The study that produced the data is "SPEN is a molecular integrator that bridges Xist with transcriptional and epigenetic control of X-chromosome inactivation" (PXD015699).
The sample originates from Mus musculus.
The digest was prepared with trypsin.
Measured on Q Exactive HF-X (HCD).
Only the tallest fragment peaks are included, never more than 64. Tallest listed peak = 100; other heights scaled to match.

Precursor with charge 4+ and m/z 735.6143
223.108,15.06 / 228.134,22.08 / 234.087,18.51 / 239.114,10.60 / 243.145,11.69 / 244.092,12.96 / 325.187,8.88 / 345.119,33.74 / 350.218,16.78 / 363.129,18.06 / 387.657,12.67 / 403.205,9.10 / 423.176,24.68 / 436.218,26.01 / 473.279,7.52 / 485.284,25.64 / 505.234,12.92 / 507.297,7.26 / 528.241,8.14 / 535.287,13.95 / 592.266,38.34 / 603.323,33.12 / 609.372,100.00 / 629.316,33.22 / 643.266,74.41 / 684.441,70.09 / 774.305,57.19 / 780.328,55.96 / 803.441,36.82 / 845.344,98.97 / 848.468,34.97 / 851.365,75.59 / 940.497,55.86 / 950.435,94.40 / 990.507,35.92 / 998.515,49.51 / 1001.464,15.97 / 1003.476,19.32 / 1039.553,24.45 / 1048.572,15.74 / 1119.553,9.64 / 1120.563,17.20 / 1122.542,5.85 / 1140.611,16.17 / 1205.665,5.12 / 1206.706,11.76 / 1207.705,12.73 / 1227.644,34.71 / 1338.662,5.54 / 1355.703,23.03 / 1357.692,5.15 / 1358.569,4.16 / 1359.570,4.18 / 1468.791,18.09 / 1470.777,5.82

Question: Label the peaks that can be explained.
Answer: int. NI = 228.134; b2 = 239.114; int. NE = 244.092; b7 2+ = 387.657; y3 = 403.205; b8 2+ = 423.176; y5 = 603.323; b6 = 643.266; b7 = 774.305; y7 = 803.441; b8 = 845.344; y15 2+ = 848.468; y8 = 940.497; y18 2+ = 998.515; y9 = 1039.553; y10 = 1140.611; y11 = 1227.644; y12-NH3 = 1338.662; y12 = 1355.703; b13 = 1358.569; b13 M+1 = 1359.570; y13 = 1468.791

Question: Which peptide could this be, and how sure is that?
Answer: HTSSTEMAVGNENILQSTVHTVSLNNR
Assignment confidence: secure
Not ruled out: none found

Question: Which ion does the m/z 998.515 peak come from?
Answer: What appears at m/z 998.515 is y18 2+, namely the last 18 residues (GNENILQSTVHTVSLNNR), charge 2+.